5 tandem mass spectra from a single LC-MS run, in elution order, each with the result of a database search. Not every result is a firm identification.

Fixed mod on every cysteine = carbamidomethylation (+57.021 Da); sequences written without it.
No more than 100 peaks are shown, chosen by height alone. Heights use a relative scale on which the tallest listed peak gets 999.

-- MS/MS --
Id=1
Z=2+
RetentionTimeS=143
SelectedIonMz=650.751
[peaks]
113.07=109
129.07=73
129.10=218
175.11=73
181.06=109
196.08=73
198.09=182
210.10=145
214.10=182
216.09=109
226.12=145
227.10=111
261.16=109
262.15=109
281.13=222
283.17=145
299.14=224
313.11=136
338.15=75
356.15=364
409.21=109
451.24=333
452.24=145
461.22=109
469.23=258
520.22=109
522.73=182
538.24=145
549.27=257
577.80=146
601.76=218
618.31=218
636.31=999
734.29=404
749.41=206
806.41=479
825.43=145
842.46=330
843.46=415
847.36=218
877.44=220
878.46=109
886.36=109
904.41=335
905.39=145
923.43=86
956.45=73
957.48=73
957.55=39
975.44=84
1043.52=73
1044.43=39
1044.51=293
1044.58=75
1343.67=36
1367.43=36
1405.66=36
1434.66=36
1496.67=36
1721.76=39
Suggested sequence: GTS(+79.97)AGLSAS(+79.97)FSR
Est. probability: 85%
Could also be: GT(+79.97)SAGLSAS(+79.97)FSR 10%
Bond coverage: 6 of 11 | Stretches of unproven order: G1-S3, A4-G5, S7-S9
Peak identities (first sequence): 175.11 (y1), 262.15 (y2), 356.15 (b5-H3PO4), 409.21 (y3), 469.23 (b6-H3PO4), 522.73 (y10-H3PO4 2+), 549.27 (y5-H3PO4), 601.76 (precursor-H3PO4 2+), 636.31 (y6-H3PO4), 734.29 (y6), 806.41 (y8-H3PO4), 847.36 (y7), 877.44 (y9-H3PO4), 886.36 (y8-H2O), 975.44 (y9), 1044.43 (y10-H3PO4)

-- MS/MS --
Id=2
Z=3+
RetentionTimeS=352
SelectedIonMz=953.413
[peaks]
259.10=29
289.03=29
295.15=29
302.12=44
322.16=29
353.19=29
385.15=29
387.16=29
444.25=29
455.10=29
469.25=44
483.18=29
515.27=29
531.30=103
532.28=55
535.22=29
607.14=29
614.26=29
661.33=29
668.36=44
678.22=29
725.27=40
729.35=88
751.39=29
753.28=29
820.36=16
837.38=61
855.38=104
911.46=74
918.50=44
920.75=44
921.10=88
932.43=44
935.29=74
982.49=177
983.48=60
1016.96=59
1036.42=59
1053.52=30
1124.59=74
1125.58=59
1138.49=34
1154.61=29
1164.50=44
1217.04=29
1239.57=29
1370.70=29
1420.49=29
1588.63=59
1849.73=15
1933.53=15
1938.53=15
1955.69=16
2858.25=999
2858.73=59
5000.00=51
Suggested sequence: SKLDSES(+79.97)PDEAANYM(+15.99)AAAGSVHPSTAR
Est. probability: 65%
Could also be: SKLDS(+79.97)ESPDEAANYM(+15.99)AAAGSVHPSTAR 15%; SKLDSESPDEAANY(+79.97)M(+15.99)AAAGSVHPSTAR 5%
Peak identities (first sequence): 387.16 (internal-DEAA), 444.25 (b4), 531.30 (y5), 668.36 (y6), 729.35 (b7-H3PO4), 911.46 (y9), 920.75 (precursor-H3PO4 3+), 1124.59 (y12), 1164.50 (y22 2+), 1370.70 (y14-CH4SO), 2858.25 (precursor)

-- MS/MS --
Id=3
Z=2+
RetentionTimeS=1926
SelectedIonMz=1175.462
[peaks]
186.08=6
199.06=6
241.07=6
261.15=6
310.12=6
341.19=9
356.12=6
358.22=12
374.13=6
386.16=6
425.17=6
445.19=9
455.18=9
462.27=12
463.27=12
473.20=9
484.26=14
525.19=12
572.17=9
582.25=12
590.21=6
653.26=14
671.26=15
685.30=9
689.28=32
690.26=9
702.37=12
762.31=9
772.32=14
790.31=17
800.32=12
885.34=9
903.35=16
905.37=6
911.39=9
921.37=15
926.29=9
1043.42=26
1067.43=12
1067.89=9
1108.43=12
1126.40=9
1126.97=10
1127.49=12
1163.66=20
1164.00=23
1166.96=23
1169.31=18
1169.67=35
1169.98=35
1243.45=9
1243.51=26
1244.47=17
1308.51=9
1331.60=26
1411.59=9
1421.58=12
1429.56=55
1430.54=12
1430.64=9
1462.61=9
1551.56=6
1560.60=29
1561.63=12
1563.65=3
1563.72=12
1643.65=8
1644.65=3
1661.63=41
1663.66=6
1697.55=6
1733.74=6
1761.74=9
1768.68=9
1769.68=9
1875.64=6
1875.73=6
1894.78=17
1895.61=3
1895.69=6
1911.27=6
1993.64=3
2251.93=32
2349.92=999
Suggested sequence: SESGGGDVTMGEAENEFAGS(+79.97)PNK
Est. probability: 90%
Could also be: none close
Bond coverage: 12 of 22 | Stretches of unproven order: S1-E2, S3-G6, G11-E12, A13-E14, N15-E16, G19-P21, N22-K23
Peak identities: 261.15 (y2), 341.19 (y3-NH3), 484.26 (y5-H3PO4), 590.21 (b7), 653.26 (y6), 671.26 (b8-H2O), 689.28 (b8), 702.37 (y7-H3PO4), 772.32 (b9-H2O), 790.31 (b9), 800.32 (y7), 903.35 (b10-H2O), 921.37 (b10), 1043.42 (y9), 1067.43 (y21 2+), 1166.96 (precursor-NH3 2+), 1243.51 (y11), 1331.60 (y13-H3PO4), 1429.56 (y13), 1462.61 (y14-H3PO4), 1560.60 (y14), 1563.65 (y15-H3PO4), 1643.65 (y15-H2O), 1644.65 (y15-H2O isotope), 1661.63 (y15), 1768.68 (b18), 1769.68 (b18 isotope), 1875.73 (y17), 1894.78 (b20-H3PO4), 2349.92 (precursor)

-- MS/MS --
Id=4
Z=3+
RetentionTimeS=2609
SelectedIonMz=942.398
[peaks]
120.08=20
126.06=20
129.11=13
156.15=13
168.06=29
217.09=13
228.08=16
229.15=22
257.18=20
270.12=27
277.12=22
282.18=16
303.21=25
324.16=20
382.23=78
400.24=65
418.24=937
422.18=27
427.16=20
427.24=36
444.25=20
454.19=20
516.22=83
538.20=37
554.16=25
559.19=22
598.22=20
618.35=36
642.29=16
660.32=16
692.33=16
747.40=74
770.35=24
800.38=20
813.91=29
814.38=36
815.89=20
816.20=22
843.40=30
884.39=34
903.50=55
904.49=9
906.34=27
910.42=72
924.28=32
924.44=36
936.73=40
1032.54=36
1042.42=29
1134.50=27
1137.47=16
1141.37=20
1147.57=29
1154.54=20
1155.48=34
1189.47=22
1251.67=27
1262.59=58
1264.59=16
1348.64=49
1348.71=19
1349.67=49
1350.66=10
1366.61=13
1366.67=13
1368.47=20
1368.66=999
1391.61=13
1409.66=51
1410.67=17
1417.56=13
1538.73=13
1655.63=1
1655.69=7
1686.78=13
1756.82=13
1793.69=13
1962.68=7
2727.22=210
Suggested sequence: S(+79.97)AEGKDQADSAFEFDDEGVESEVRK
Est. probability: 80%
Could also be: SAEGKDQADS(+79.97)AFEFDDEGVESEVRK 5%
Peak identities (first sequence): 120.08 (imm F), 303.21 (y2), 618.35 (y5), 747.40 (y6), 843.40 (y14 2+), 884.39 (b9-H3PO4), 903.50 (y8), 904.49 (y8 isotope), 936.73 (precursor-NH3 3+), 1032.54 (y9), 1147.57 (y10), 1262.59 (y11), 1409.66 (y12), 1410.67 (y12 isotope), 1538.73 (y13), 1756.82 (y15), 1793.69 (b16), 1962.68 (b18-NH3)

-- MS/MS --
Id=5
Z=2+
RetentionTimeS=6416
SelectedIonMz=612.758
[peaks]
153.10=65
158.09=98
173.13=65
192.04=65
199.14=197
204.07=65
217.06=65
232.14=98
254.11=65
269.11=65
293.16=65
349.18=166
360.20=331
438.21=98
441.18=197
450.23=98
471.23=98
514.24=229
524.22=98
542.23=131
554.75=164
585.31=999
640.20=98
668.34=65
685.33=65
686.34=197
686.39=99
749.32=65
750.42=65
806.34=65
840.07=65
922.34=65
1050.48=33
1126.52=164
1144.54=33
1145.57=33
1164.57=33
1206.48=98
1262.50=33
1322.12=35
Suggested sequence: (-17.03)-QLS(+79.97)M(+15.99)TPQGAGR
Est. probability: 95%
Could also be: none close
Bond coverage: 5 of 10 | Stretches of unproven order: Q1-M4, P6-Q7, G10-R11
Peak identities: 158.09 (y1-NH3), 232.14 (y2), 293.16 (y6 2+), 360.20 (y4), 441.18 (b4-H3PO4), 471.23 (y5-NH3), 542.23 (b5-H3PO4), 585.31 (y6), 640.20 (b5), 668.34 (y7-H2O), 686.34 (y7), 922.34 (b8)

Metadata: Sample conditions: organism: Physcomitrella patens. Proteolysis was carried out with trypsin. The spectra were recorded on TripleTOF 5600.